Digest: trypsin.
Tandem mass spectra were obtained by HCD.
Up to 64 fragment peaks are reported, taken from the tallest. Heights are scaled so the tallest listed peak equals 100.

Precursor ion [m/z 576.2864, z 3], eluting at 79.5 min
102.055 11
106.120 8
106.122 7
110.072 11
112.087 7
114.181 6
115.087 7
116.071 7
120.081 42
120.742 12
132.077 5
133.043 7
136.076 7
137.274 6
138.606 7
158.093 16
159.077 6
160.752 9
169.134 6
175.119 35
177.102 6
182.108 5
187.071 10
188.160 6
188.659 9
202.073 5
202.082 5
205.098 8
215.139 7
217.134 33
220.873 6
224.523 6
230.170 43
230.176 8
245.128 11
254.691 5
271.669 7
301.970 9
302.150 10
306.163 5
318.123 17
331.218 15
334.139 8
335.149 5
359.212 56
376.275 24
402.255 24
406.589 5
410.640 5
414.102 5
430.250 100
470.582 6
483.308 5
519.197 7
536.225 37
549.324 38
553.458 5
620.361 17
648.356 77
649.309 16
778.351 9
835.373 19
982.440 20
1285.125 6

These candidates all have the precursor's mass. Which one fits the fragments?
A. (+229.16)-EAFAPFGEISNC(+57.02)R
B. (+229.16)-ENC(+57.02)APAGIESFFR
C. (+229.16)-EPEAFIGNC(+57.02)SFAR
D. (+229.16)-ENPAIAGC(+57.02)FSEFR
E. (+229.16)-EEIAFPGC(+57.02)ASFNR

Option A. b and y ions with a match: 10 for A, 2 for B, 2 for C, 2 for D and 2 for E.

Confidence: almost certain, 99%
Assignments:
175.119,y1
335.149,y2
536.225,y4
649.309,y5
778.351,y6
835.373,y7
982.440,y8
359.212,b1
430.250,b2
648.356,b4
158.093,y1-NH3
318.123,y2-NH3
519.197,y4-NH3
331.218,a1
402.255,a2
549.324,a3
620.361,a4
159.077,int GE-CO
177.102,int FG-CO
187.071,int GE
202.082,int SN
205.098,int FG
217.134,int PF-CO
245.128,int PF
302.150,int PFG
334.139,int FGE
102.055,immonium E
112.087,immonium R-NH3
120.081,immonium F
133.043,immonium C(cam)
230.170,whole tag